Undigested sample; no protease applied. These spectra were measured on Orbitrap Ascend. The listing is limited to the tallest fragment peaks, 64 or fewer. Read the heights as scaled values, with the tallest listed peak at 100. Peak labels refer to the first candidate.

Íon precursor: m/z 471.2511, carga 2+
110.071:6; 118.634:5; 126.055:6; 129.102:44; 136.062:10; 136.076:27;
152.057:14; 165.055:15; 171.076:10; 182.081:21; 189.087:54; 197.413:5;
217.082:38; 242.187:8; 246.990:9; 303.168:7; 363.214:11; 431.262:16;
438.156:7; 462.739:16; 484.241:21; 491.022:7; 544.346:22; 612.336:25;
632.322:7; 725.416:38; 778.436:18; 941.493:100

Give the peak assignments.
941.49 = parent, 189.09 = a2, 725.42 = y6, 217.08 = b2, 136.08 = imm. Y, 612.34 = y5, 484.24 = y4, 182.08 = y1, 431.26 = internal-KSSK, 462.74 = parent-NH3++, 363.21 = y6++, 242.19 = internal-IK, 632.32 = b6, 303.17 = internal-KSS

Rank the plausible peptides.
SEIKSSKY
Confidence: secure

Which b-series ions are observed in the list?
b2 and b6.

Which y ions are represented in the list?
y1, y4, y5 and y6.